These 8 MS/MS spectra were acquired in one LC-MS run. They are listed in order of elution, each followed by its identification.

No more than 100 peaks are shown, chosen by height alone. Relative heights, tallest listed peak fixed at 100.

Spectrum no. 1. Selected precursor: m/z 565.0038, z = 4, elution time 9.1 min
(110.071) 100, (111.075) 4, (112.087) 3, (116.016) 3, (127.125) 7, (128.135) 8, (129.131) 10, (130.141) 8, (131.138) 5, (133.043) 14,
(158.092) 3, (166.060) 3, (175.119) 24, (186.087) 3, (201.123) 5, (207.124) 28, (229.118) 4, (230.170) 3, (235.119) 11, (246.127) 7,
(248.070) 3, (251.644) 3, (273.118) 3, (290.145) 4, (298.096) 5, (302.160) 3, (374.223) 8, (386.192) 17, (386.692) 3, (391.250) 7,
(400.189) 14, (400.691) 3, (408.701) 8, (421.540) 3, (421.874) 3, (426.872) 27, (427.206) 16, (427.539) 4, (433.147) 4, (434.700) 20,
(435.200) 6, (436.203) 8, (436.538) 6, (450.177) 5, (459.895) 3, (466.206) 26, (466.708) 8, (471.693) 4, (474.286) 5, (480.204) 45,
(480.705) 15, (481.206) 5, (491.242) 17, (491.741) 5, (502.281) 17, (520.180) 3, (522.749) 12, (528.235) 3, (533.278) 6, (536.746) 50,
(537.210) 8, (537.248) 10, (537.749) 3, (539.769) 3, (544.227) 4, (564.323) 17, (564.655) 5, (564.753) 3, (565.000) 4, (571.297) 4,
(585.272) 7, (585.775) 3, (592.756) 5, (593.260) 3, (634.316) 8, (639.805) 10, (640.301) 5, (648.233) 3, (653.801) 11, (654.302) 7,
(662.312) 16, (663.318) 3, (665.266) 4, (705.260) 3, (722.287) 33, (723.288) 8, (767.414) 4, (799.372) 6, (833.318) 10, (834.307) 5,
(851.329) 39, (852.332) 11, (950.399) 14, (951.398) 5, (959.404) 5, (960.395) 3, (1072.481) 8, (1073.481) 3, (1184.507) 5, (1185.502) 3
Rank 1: [+229.1629]-SGQC[+57.0215]HC[+57.0215]LPHVEGQSC[+57.0215]DR as its M+1 isotope
How sure: 0.99
Molecular formula: C86[13C]4H143N30[15N]O31S3; Intensity explained: 73%; Stretches of unproven order: S1-G2
Peak assignments: 110.071 Imm-H | 111.075 Imm-H isotope | 112.087 Imm-R-NH3 | 127.125 reporter ion | 128.135 reporter ion | 129.131 reporter ion | 130.141 reporter ion | 131.138 reporter ion | 133.043 Imm-C(cam) | 158.092 y1-NH3+ | 175.119 y1+ | 186.087 internal GQ | 201.123 internal VE-CO | 207.124 internal PH-CO | 229.118 internal VE | 230.170 whole tag | 235.119 internal PH | 248.070 internal SC[+57.0215] | 273.118 y2-NH3+ | 290.145 y2+ | 298.096 internal C[+57.0215]H | 374.223 b2+ | 400.189 b5++ | 400.691 b5++ isotope | 433.147 y3-NH3+ | 436.203 b9+++ | 436.538 b9+++ isotope | 450.177 y3+ | 471.693 b6-NH3++ | 474.286 a3+ | 480.204 b6++ | 480.705 b6++ isotope | 481.206 b6++ 2nd isotope | 502.281 b3+ | 520.180 y4-NH3+ | 528.235 b7-NH3++ | 536.746 b7++ | 537.210 y4+ | 537.248 b7++ isotope | 537.749 b7++ 2nd isotope | 544.227 y9++ | 564.753 prec++++ | 565.000 prec++++ isotope | 585.272 b8++ | 585.775 b8++ isotope | 592.756 y10++ | 593.260 y10++ isotope | 634.316 a4+ | 648.233 y5-NH3+ | 653.801 b9++ | 654.302 b9++ isotope | 662.312 b4+ | 663.318 b4+ isotope | 665.266 y5+ | 705.260 y6-NH3+ | 722.287 y6+ | 723.288 y6+ isotope | 799.372 b5+ | 833.318 y7-H2O+ | 834.307 y7-NH3+ | 851.329 y7+ | 852.332 y7+ isotope | 950.399 y8+ | 951.398 y8+ isotope | 959.404 b6+ | 1072.481 b7+ | 1073.481 b7+ isotope | 1184.507 y10+ | 1185.502 y10+ isotope

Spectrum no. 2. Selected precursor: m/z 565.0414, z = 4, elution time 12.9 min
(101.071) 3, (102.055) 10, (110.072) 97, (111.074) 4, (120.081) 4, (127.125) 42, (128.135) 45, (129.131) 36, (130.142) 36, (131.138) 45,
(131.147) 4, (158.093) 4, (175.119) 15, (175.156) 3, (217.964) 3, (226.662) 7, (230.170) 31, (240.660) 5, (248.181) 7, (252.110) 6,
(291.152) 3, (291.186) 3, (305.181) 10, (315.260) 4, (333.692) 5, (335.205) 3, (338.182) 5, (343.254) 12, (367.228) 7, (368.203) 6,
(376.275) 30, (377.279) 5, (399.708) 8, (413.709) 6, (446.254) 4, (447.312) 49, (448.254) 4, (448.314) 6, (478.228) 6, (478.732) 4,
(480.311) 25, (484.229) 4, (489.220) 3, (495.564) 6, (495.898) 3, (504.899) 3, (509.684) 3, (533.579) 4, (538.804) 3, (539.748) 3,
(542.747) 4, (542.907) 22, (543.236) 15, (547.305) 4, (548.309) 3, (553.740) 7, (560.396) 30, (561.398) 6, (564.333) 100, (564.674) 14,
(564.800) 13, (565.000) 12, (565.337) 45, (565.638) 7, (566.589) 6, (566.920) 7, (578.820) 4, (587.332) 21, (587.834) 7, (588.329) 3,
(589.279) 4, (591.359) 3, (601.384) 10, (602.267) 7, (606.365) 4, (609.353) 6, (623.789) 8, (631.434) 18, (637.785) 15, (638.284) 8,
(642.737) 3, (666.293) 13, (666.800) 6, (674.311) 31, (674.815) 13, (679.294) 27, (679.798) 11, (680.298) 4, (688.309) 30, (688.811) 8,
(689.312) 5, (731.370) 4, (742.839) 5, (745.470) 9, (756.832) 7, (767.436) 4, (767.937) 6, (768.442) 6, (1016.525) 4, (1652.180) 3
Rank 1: [+229.1629]-IHEGC[+57.0215]EEPATHNALAK[+229.1629] + a sodium ion in place of a proton (+21.982 Da) (site open)
How sure: 0.90
Peak assignments: 102.055 Imm-E | 110.072 Imm-H | 111.074 Imm-H isotope | 127.125 reporter ion | 128.135 reporter ion | 129.131 reporter ion | 130.142 reporter ion | 131.138 reporter ion | 131.147 reporter ion | 230.170 whole tag | 240.660 b2++ | 252.110 internal HN | 305.181 b3++ | 315.260 a1+ | 333.692 b4++ | 343.254 b1+ | 376.275 y1+ | 377.279 y1+ isotope | 413.709 b5++ | 447.312 y2+ | 448.314 y2+ isotope | 478.228 b6++ | 478.732 b6++ isotope | 480.311 b2+ | 504.899 b11+++ | 542.907 b12+++ | 543.236 b12+++ isotope | 553.740 b7++ | 560.396 y3+ | 561.398 y3+ isotope | 602.267 b8++ | 609.353 b3+ | 631.434 y4+ | 637.785 b9++ | 638.284 b9++ isotope | 688.309 b10++ | 688.811 b10++ isotope | 689.312 b10++ 2nd isotope | 745.470 y5+ | 756.832 b11++

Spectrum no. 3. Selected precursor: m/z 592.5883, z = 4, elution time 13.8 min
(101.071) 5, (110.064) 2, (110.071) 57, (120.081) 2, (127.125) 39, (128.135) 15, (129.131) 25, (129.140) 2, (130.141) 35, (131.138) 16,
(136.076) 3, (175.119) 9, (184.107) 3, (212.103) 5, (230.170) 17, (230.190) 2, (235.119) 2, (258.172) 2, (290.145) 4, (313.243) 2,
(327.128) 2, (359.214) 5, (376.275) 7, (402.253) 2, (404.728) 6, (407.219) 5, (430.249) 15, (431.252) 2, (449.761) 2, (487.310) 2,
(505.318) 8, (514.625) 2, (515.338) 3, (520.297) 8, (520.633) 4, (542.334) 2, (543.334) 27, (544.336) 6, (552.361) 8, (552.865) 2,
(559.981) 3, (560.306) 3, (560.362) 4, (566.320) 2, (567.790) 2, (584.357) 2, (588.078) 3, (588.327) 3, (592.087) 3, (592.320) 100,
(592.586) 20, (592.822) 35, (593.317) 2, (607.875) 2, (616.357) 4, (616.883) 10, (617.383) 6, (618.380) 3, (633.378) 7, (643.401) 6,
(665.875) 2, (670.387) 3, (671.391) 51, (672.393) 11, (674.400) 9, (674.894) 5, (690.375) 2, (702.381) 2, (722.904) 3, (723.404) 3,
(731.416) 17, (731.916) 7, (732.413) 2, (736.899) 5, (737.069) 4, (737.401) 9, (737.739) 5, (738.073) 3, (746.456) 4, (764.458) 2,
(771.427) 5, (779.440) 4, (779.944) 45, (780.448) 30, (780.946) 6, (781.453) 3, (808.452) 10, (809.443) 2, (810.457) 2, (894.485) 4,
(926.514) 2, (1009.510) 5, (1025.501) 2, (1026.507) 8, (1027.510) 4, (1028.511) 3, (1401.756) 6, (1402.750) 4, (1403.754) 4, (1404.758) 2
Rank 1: [+229.1629]-EAIQHPNDEK[+229.1629]LQEK[+229.1629] as its M+1 isotope
How sure: 0.99
Molecular formula: C95[13C]12H175N24[15N]3O32; Intensity explained: 66%; From protein: CYFIP related Rac1 interactor B (FAM49B, A0A8V0XSR7); Stretches of unproven order: none
Peak assignments: 101.071 Imm-Q | 110.071 Imm-H | 127.125 reporter ion | 128.135 reporter ion | 129.131 reporter ion | 129.140 reporter ion | 130.141 reporter ion | 131.138 reporter ion | 184.107 internal PN-CO | 212.103 internal PN | 230.170 whole tag | 235.119 internal HP | 327.128 internal PND | 359.214 b1+ | 376.275 y1+ | 402.253 a2+ | 404.728 b5++ | 430.249 b2+ | 431.252 b2+ isotope | 487.310 y2-H2O+ | 505.318 y2+ | 515.338 a3+ | 520.297 y9+++ | 520.633 y9+++ isotope | 543.334 b3+ | 544.336 b3+ isotope | 552.361 y5++ | 552.865 y5++ isotope | 567.790 b8++ | 588.078 prec-NH3++++ | 588.327 prec-NH3++++ isotope | 607.875 y6-H2O++ | 616.357 y3-NH3+ | 616.883 y6++ | 617.383 y6++ isotope | 633.378 y3+ | 643.401 a4+ | 665.875 y7-NH3++ | 671.391 b4+ | 672.393 b4+ isotope | 674.400 y7++ | 722.904 y8-NH3++ | 723.404 y8-NH3++ isotope | 731.416 y8++ | 731.916 y8++ isotope | 732.413 y8++ 2nd isotope | 746.456 y4+ | 771.427 y9-NH3++ | 779.944 y9++ | 780.448 y9++ isotope | 780.946 y9++ 2nd isotope | 781.453 y9++ 3rd isotope | 808.452 b5+ | 926.514 internal PNDEK[+229.1629]L

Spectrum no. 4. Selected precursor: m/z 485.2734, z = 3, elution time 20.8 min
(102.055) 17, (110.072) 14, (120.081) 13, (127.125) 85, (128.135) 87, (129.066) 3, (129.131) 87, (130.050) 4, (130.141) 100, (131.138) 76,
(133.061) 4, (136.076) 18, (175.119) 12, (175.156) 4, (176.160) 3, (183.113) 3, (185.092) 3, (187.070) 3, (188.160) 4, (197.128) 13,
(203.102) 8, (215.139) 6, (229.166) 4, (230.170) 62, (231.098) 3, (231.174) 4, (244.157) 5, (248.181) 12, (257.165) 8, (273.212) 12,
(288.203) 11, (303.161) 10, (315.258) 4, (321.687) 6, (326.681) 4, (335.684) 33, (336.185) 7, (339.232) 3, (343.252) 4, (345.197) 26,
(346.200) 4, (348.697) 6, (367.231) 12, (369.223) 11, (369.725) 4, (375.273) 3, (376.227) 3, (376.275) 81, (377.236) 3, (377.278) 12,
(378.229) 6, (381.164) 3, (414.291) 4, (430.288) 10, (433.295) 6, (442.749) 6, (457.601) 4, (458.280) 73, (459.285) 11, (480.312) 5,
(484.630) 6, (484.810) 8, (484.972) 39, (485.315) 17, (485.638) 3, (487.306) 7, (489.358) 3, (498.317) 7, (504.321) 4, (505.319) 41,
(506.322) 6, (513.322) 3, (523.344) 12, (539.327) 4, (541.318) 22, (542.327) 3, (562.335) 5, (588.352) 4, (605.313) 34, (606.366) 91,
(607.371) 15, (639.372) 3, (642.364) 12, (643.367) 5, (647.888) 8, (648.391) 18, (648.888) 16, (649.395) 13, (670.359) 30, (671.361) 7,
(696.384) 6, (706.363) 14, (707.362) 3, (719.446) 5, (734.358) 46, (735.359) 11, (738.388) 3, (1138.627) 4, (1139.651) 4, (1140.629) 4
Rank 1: [+229.1629]-DLM[+15.9949]EITEK[+229.1629] as its M+1 isotope
How sure: 0.99
Molecular formula: C57[13C]8H111N11[15N]2O21S; Intensity explained: 69%; Stretches of unproven order: none
Peak assignments: 102.055 Imm-E | 127.125 reporter ion | 128.135 reporter ion | 129.131 reporter ion | 130.141 reporter ion | 131.138 reporter ion | 197.128 internal IT-H2O | 203.102 internal TE-CO | 215.139 internal IT | 230.170 whole tag | 231.098 internal TE | 231.174 whole tag isotope | 244.157 y2-H2O++ | 345.197 b1+ | 346.200 b1+ isotope | 376.275 y1+ | 377.278 y1+ isotope | 430.288 a2+ | 458.280 b2+ | 459.285 b2+ isotope | 487.306 y2-H2O+ | 505.319 y2+ | 506.322 y2+ isotope | 541.318 b3-CH4SO+ | 588.352 y3-H2O+ | 605.313 b3+ | 606.366 y3+ | 607.371 y3+ isotope | 670.359 b4-CH4SO+ | 671.361 b4-CH4SO+ isotope | 706.363 a4+ | 707.362 a4+ isotope | 719.446 y4+ | 734.358 b4+ | 735.359 b4+ isotope

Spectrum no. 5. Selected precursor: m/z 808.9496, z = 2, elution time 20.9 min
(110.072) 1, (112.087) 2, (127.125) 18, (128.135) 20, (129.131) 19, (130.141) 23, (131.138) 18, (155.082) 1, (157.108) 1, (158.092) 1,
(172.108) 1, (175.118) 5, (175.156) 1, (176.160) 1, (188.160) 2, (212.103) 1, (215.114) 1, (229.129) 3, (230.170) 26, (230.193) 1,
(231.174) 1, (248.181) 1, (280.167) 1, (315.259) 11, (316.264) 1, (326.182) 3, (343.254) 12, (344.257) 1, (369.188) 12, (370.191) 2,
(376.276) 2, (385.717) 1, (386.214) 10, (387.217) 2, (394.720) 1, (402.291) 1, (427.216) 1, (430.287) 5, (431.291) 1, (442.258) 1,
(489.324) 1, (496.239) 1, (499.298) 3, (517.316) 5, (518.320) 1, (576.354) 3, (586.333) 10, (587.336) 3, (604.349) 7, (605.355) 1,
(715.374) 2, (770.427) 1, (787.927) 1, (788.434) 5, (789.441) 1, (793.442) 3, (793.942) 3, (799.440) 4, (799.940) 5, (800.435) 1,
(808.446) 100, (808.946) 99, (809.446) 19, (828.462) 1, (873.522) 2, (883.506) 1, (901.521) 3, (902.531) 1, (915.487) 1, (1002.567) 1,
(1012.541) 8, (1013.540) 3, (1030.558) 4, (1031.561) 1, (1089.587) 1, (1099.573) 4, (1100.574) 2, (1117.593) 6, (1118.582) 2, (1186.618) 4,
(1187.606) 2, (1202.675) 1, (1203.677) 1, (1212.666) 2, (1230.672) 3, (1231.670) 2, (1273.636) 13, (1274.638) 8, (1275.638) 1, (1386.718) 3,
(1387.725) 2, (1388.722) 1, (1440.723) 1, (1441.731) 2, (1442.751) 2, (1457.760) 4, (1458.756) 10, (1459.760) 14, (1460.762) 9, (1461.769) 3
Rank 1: [+229.1629]-ISSSPSIESLPGGR as its M+1 isotope
How sure: 0.99
Molecular formula: C66[13C]4H119N18[15N]O24; Intensity explained: 86%; From protein: TBC1 domain family member 5 (TBC1D5, A0A8V0X5W4); Stretches of unproven order: P11-G13
Peak assignments: 112.087 Imm-R-NH3 | 127.125 reporter ion | 128.135 reporter ion | 129.131 reporter ion | 130.141 reporter ion | 131.138 reporter ion | 155.082 internal PG | 157.108 y1-H2O+ | 158.092 y1-NH3+ | 175.118 y1+ | 212.103 internal PGG | 215.114 y2-NH3+ | 230.170 whole tag | 231.174 whole tag isotope | 315.259 a1+ | 316.264 a1+ isotope | 343.254 b1+ | 344.257 b1+ isotope | 369.188 y4-NH3+ | 370.191 y4-NH3+ isotope | 386.214 y4+ | 387.217 y4+ isotope | 402.291 a2+ | 427.216 internal PSIE | 430.287 b2+ | 431.291 b2+ isotope | 489.324 a3+ | 499.298 y5+ | 517.316 b3+ | 518.320 b3+ isotope | 576.354 a4+ | 586.333 y6+ | 587.336 y6+ isotope | 604.349 b4+ | 605.355 b4+ isotope | 715.374 y7+ | 770.427 b6-H2O+ | 788.434 b6+ | 789.441 b6+ isotope | 799.440 prec-H2O++ | 799.940 prec-H2O++ isotope | 800.435 prec-H2O++ 2nd isotope | 808.446 prec++ | 808.946 prec++ isotope | 809.446 prec++ 2nd isotope | 828.462 y8+ | 873.522 a7+ | 883.506 b7-H2O+ | 901.521 b7+ | 902.531 b7+ isotope | 915.487 y9+ | 1002.567 a8+ | 1012.541 y10+ | 1013.540 y10+ isotope | 1030.558 b8+ | 1031.561 b8+ isotope | 1099.573 y11+ | 1100.574 y11+ isotope | 1117.593 b9+ | 1202.675 a10+ | 1203.677 a10+ isotope | 1212.666 b10-H2O+ | 1230.672 b10+ | 1231.670 b10+ isotope | 1273.636 y13+ | 1274.638 y13+ isotope | 1275.638 y13+ 2nd isotope

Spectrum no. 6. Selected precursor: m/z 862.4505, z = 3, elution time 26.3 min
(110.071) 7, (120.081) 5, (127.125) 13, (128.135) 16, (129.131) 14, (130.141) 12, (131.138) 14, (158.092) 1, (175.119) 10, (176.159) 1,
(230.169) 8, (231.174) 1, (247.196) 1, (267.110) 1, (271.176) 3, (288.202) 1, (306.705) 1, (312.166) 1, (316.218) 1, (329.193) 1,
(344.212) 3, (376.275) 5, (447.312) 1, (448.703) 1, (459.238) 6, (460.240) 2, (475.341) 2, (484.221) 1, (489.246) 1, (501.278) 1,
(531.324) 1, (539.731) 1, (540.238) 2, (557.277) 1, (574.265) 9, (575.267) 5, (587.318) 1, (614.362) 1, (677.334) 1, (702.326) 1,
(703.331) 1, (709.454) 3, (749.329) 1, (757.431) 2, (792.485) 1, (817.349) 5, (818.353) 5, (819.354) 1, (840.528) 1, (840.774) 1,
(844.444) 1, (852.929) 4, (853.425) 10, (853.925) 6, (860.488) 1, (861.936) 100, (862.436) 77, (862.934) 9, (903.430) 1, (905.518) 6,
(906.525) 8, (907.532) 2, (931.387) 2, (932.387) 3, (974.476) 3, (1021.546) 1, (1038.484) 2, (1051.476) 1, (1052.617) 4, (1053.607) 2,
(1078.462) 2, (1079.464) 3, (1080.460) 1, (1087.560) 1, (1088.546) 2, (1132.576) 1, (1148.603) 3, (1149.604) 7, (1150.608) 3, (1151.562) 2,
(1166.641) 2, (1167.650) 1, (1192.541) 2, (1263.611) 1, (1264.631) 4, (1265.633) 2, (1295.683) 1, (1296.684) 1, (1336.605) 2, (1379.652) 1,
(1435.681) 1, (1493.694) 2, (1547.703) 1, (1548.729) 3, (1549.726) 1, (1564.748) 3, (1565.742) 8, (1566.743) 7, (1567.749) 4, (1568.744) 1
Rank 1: [+229.1629]-LEDVASEDNNLADLM[+15.9949]PHVK[+229.1629] as its M+1 isotope
How sure: 0.85
Molecular formula: C105[13C]8H184N26[15N]2O38S; Intensity explained: 21%; Stretches of unproven order: L1-D3, V4-A5, E7-D8, N9-M15
Peak assignments: 110.071 Imm-H | 127.125 reporter ion | 128.135 reporter ion | 129.131 reporter ion | 130.141 reporter ion | 131.138 reporter ion | 230.169 whole tag | 231.174 whole tag isotope | 306.705 y3++ | 376.275 y1+ | 475.341 y2+ | 587.318 b3+ | 709.454 y4+ | 757.431 b5+ | 792.485 y5-CH4SO+ | 844.444 b6+ | 1088.546 b8+

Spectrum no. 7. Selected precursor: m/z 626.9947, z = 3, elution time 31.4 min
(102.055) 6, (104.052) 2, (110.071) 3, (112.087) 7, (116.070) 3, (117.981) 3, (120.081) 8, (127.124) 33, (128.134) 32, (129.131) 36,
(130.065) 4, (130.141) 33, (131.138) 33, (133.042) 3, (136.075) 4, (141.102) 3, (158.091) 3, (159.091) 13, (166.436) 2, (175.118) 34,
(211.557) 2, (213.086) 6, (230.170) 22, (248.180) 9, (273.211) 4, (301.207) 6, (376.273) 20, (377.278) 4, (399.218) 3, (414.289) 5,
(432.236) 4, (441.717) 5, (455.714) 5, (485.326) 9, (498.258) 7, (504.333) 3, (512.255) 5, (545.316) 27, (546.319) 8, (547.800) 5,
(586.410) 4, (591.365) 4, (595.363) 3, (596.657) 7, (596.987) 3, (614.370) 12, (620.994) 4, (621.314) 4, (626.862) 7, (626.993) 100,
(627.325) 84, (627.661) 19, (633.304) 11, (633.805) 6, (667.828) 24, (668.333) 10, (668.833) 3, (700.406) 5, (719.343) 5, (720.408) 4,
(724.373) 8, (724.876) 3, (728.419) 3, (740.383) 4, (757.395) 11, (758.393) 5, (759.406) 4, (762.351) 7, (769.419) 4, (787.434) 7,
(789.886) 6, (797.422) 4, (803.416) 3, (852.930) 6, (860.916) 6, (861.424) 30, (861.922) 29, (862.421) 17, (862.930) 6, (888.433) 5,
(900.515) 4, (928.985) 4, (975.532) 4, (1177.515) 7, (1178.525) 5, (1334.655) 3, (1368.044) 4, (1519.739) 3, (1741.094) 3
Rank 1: [+229.1629]-ALAENC[+57.0215]LVPDLWAR + a sodium ion in place of a proton (+21.982 Da) (site open)
How sure: 0.90
From protein: Spliceosome associated factor 3, U4/U6 recycling protein (SART3, A0A8V0ZQW6)
Peak assignments: 102.055 Imm-E | 112.087 Imm-R-NH3 | 127.124 reporter ion | 128.134 reporter ion | 129.131 reporter ion | 130.141 reporter ion | 131.138 reporter ion | 133.042 Imm-C(cam) | 158.091 y1-NH3+ | 159.091 Imm-W | 175.118 y1+ | 230.170 whole tag | 273.211 a1+ | 301.207 b1+ | 414.289 b2+ | 432.236 y3+ | 485.326 b3+ | 545.316 y4+ | 546.319 y4+ isotope | 614.370 b4+ | 620.994 prec-H2O+++ | 621.314 prec-NH3+++ | 626.993 prec+++ | 627.325 prec+++ isotope | 627.661 prec+++ 2nd isotope | 633.304 y10++ | 633.805 y10++ isotope | 728.419 b5+ | 762.351 y6-NH3+ | 789.886 y13++ | 861.424 y7-NH3+ | 862.421 y7-NH3+ isotope | 888.433 b6+ | 1334.655 b10+

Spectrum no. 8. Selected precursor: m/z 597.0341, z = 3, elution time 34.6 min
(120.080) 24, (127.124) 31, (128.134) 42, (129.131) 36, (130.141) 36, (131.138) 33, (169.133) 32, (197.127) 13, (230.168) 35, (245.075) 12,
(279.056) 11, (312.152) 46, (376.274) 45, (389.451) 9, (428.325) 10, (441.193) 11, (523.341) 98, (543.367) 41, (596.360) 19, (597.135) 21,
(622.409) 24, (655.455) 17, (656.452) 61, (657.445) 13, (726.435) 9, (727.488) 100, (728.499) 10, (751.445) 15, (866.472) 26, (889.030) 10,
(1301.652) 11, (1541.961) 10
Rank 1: [+229.1629]-VTLLAPVN[+0.9840]EVFK[+229.1629]
How sure: 0.90
Molecular formula: C79[13C]8H143N15[15N]2O22; Intensity explained: 83%; Stretches of unproven order: V1-L3, P6-V7
Peak assignments: 120.080 Imm-F | 127.124 reporter ion | 128.134 reporter ion | 129.131 reporter ion | 130.141 reporter ion | 131.138 reporter ion | 169.133 internal PV-CO | 197.127 internal PV | 230.168 whole tag | 245.075 internal N[+0.9840]E | 312.152 internal PVN[+0.9840] | 376.274 y1+ | 441.193 internal PVN[+0.9840]E | 523.341 y2+ | 543.367 b3+ | 622.409 y3+ | 656.452 b4+ | 727.488 b5+ | 751.445 y4+ | 866.472 y5+

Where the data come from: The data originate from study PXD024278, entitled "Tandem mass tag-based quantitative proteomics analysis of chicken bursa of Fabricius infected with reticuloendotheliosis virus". Organism(s): Gallus gallus. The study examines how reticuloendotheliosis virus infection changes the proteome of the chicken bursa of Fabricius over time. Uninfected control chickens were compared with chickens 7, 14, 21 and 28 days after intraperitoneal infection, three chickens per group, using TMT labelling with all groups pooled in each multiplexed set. Sample details: strain: specific-pathogen-free chicken; material: bursa of Fabricius; fraction: 5. The digest was prepared with trypsin. Spectra from Q Exactive Plus, fragmentation method HCD.